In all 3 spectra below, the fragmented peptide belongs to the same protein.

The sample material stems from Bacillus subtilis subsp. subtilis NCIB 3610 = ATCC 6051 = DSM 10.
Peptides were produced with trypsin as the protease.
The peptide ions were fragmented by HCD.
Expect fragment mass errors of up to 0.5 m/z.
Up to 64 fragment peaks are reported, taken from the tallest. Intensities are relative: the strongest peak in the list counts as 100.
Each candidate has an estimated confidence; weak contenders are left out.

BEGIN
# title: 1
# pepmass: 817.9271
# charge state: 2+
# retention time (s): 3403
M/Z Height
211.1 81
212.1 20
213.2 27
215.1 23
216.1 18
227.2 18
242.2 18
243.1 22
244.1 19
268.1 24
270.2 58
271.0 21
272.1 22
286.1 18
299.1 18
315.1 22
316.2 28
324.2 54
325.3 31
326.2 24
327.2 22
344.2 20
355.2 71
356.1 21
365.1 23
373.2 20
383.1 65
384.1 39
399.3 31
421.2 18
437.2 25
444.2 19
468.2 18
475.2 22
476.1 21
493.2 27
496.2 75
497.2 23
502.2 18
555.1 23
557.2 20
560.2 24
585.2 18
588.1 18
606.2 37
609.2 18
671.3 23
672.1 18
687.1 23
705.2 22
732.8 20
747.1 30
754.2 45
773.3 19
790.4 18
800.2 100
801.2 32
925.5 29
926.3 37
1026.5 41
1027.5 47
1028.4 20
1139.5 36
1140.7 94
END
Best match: GDPLILTGFDIQSMK, 99%
Peaks accounted for: 242.2: a3, 270.2: b3, 355.2: a4, 365.1: y3 or b4-18, 383.1: b4, 468.2: a5, 475.2: y4-18, 493.2: y4, 496.2: b5, 497.2: b5 isotope, 606.2: y5, 609.2: b6, 925.5: y8, 1026.5: y9, 1139.5: y10

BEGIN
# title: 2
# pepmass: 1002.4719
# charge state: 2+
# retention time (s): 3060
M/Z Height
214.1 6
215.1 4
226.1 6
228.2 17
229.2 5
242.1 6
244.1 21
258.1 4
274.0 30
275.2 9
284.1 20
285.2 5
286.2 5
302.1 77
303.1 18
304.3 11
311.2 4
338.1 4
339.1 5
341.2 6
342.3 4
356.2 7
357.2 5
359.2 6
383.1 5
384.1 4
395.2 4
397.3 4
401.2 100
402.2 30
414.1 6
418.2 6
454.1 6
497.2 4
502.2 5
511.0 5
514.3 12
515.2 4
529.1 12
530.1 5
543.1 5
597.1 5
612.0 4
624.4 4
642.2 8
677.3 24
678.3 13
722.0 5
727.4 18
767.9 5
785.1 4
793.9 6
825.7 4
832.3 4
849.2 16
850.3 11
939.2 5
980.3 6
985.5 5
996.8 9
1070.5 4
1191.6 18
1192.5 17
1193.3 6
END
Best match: DWVQLNGPNMGDYLPER, 99%
Peaks accounted for: 274.0: a2, 284.1: b2-18, 302.1: b2, 401.2: y3 or b3, 497.2: y4-17, 514.3: y4, 515.2: y4 isotope, 529.1: b4, 530.1: b4 isotope, 642.2: b5, 677.3: y5, 678.3: y5 isotope, 832.3: y7-17, 849.2: y7, 980.3: y8, 1191.6: y10

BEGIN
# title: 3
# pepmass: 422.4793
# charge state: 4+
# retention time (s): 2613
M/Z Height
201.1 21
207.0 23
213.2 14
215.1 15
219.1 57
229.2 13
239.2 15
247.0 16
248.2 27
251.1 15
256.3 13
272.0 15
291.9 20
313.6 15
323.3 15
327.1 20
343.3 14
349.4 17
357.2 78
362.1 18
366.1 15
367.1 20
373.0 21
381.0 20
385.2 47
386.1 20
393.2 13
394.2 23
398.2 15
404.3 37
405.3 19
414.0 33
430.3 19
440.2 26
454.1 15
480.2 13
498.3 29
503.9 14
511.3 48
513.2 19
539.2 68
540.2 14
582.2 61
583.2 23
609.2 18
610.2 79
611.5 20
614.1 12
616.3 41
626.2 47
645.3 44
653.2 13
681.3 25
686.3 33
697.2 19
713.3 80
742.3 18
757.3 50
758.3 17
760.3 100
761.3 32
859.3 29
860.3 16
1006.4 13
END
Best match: AADRPAVFVDFLHTK, 99%
Peaks accounted for: 248.2: y2, 256.3: b5^2+, 323.3: y5^2+, 367.1: y3-18, 385.2: y3, 430.3: y7^2+, 480.2: y4-18, 498.3: y4, 503.9: y8^2+, 511.3: b5, 539.2: y14^3+, 582.2: b6, 583.2: b6 isotope, 645.3: y5, 681.3: b7, 742.3: y6-18, 760.3: y6, 761.3: y6 isotope, 859.3: y7, 860.3: y7 isotope, 1006.4: y8

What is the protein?
Putative hydrolase YbfO (ybfO, O31455).

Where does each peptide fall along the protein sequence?
GDPLILTGFDIQSMK (153-167), DWVQLNGPNMGDYLPER (326-342), AADRPAVFVDFLHTK (386-400).

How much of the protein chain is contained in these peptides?
11% coverage, from 47 of 446 residues.